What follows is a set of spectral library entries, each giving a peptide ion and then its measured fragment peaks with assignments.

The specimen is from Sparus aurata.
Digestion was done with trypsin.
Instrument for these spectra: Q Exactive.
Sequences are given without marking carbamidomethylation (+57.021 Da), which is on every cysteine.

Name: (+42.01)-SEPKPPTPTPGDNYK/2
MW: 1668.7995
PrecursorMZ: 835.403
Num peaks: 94
120.080 14
121.028 3
126.054 4
127.227 2
129.102 43 y1-H2O
130.049 5 b1
130.085 8 y1-NH3
136.075 8 immonium Y
138.054 9
143.081 4
144.331 7
147.112 16 y1
154.736 3
156.213 3
157.107 3
168.064 6
175.118 6
179.082 2
196.452 6
199.070 3
204.085 9
204.134 4
213.939 3
216.132 2
225.451 3
226.154 100
227.101 5
231.095 2 a2
241.080 5 b2-H2O
242.148 10
247.106 3
256.993 3
259.090 3 b2
270.107 3 internal-PGD
274.091 8
274.118 3
282.896 6
287.141 4
289.284 3
292.128 10
296.159 4 internal-PPT
305.181 4
310.174 4 y2
318.143 3
337.185 3
342.764 3
356.144 3 b3
356.191 3
407.192 4 y3-NH3
424.216 6 y3
434.236 4
442.006 4
442.033 3
453.666 3
461.270 3
462.164 3
462.232 5
483.262 3
490.209 3
494.257 5 internal-PPTPT
503.624 3
520.224 3
527.152 3
555.162 3
581.290 6 b5
593.788 39 y11 2+
661.367 3
693.314 23 y6
706.360 9 y13 2+
719.405 5
746.317 5
763.359 11
779.389 4 b7
780.390 13
785.789 7
812.423 6
817.404 4
826.905 5
891.416 10 y8
894.430 3
925.502 8
977.488 5 b9
979.497 3
992.468 4 y9
1059.487 4
1089.518 10 y10
1093.528 4
1142.541 6
1168.553 7 y11-H2O
1186.567 68 y11
1266.622 3
1277.652 4
1278.656 6
1411.715 4 y13
How sure: 99%

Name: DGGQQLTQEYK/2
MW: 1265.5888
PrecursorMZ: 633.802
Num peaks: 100
88.039 25 a1
89.071 15
101.071 80 immonium Q
102.055 26 immonium E
110.071 25
115.050 11 internal-GG
120.080 14
127.050 9
127.086 8
129.065 28
129.102 94 y1-H2O
130.086 47 y1-NH3
133.042 7
136.075 36 immonium Y
144.337 8
145.060 19 a2
145.096 10
147.112 100 y1
155.081 26
159.091 13
169.060 9
173.055 55 b2
173.091 9
173.128 37
175.118 26
181.096 8
183.076 12
184.071 9
185.055 16
185.164 36
186.086 42 internal-GQ
187.143 25 internal-LT-CO
196.458 8
197.127 15 internal-LT-H2O
200.102 17
201.122 16
212.065 27 b3-H2O
212.102 13 internal-TQ-H2O
213.159 19
215.138 30 internal-LT
216.097 10
225.122 8
226.117 27
229.092 13
230.076 36 b3
230.112 22 internal-TQ
240.096 22 internal-QE-H2O
242.149 12 internal-QL
243.107 14 internal-GGQ
244.128 10
244.165 8
247.102 49
253.092 12
258.107 16 internal-QE
258.143 10
262.150 18
297.118 13
310.175 76 y2
314.146 8 internal-GQQ
325.186 11
327.144 9
340.124 19 b4-H2O
358.134 35 b4
359.155 19 internal-TQE
375.161 12
408.188 7
421.206 29 y3-H2O
430.228 8
439.216 27 y3
446.229 10 y7-H2O 2+
454.227 11
469.166 8 b5-NH3
472.238 8 internal-LTQE
486.192 11 b5
510.259 8 y8-H2O 2+
549.265 10 y4-H2O
550.248 20 y4-NH3
552.245 9
567.274 23 y4
601.321 9
607.302 8
616.309 9
651.308 9
664.802 8
668.322 99 y5
694.336 15
719.367 7
781.404 70 y6
807.413 10
808.374 11
822.376 9
889.434 9
891.454 15 y7-H2O
892.436 39 y7-NH3
908.458 15
909.463 58 y7
915.408 8
1020.492 8 y8-NH3
1053.430 10
1066.474 9
How sure: 99%

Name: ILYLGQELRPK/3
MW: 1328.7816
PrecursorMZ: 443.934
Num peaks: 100
101.071 5 immonium Q
102.055 3 immonium E
104.053 2
110.071 4
112.087 1 immonium R-NH3
115.086 1
120.080 16
129.065 1
129.102 8 y1-H2O
130.086 3 y1-NH3
136.075 51 immonium Y
141.065 1
143.117 3
147.112 6 y1
149.044 3
157.133 2
159.076 2
167.054 20
169.060 2
171.112 2
175.118 4
183.148 1
185.164 11
186.086 4
187.143 16
197.127 1
199.179 33 a2
201.122 5
213.158 4
215.138 4
219.147 1
223.062 2
225.041 5
226.153 3 y2-H2O
227.174 11 b2
229.117 2
244.164 7 y2
246.179 1
249.158 43
253.165 2
262.149 2
277.153 15
299.169 2 internal-LGQ
315.128 2 internal-GQE
316.148 3
324.983 1
334.174 1 internal-YLG
341.015 5
342.995 3
359.026 100
375.233 2
376.722 1 y6-H2O 2+
377.213 3 y6-NH3 2+
385.253 1
385.726 1 y6 2+
390.236 2 b3
399.233 1 internal-ELR
400.264 4 y3
405.723 1 y7-NH3 2+
413.221 1
414.238 7 y7 2+
415.216 1
429.086 7
429.232 1
445.571 5
450.244 1
470.779 9 y8 2+
472.772 4
482.581 2
513.348 9 y4
522.301 2
529.313 2
534.793 1
550.799 1
552.311 7 y9 2+
561.321 4
584.312 3
608.852 2 y10 2+
609.354 2 y10 2+ isotope
619.327 3
642.390 12 y5
659.341 2
667.853 14
674.404 8
678.390 2
697.396 1
699.375 4
705.371 1
723.369 2
732.373 3
753.419 2 y6-NH3
770.447 4 y6
781.906 2
809.457 1 y7-H2O
810.441 5 y7-NH3
827.468 44 y7
860.455 2
923.523 2 y8-NH3
940.551 11 y8
944.489 1
How sure: 99%

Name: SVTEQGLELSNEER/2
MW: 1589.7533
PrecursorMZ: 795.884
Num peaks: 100
110.071 2
110.507 2
114.091 4
126.054 3
129.065 3
129.101 5
130.085 2
136.074 3
138.054 3
143.117 2
144.335 2
147.111 3
159.112 53 a2
168.064 5
168.076 2
173.127 3 internal-VT-CO
175.118 19 y1
185.091 3
186.086 3 internal-QG
187.070 2
187.107 40 b2
196.455 2
201.085 2
201.122 3 internal-VT
203.101 14 internal-TE-CO
204.085 3
213.085 9 internal-TE-H2O
215.138 2 internal-LE-CO
231.096 31 internal-TE
240.096 7 internal-EQ-H2O
241.080 2
242.148 2
243.132 5 internal-LE
248.123 7
254.148 3
258.107 3 internal-EQ
270.143 20 b3-H2O
282.143 4 internal-GLE-H2O
287.132 2 y2-NH3
288.154 18 b3
297.117 4
299.169 4 internal-QGL
300.153 2 internal-GLE
304.160 14 y2
327.164 2
334.173 5
341.143 4 internal-TEQ-H2O
343.123 2
359.153 17 internal-TEQ
365.180 3
371.191 4
381.175 4
382.206 5
383.190 2
389.202 2 a4
398.165 4
399.185 17 b4-H2O
410.201 4
411.184 6
416.174 6 y3-NH3
417.194 7 b4
428.212 5 internal-EQGL
433.202 4 y3
434.222 4
456.206 2
511.248 3
527.242 3 b5-H2O
530.218 3 y4-NH3
547.244 12 y4
566.255 3
578.779 10 y10-H2O 2+
584.262 6 b6-H2O
587.786 4 y10 2+
602.275 4 b6
617.248 2 y5-NH3
634.274 52 y5
679.336 2
693.822 2 y12-H2O 2+
694.323 4 y12-NH3 2+
730.334 2 y6-NH3
731.441 2
747.358 53 y6
785.872 2
786.876 3 precursor-H2O 2+
826.388 2 b8-H2O
858.391 8 y7-H2O
876.400 64 y7
989.483 21 y8
1028.493 3 y9-H2O
1029.484 4 y9-NH3
1046.504 100 y9
1156.555 6 y10-H2O
1157.538 24 y10-NH3
1174.562 41 y10
1268.575 2
1285.595 5 y11-H2O
1287.578 2
1303.604 13 y11
1387.623 2 y12-NH3
1404.652 20 y12
How sure: 99%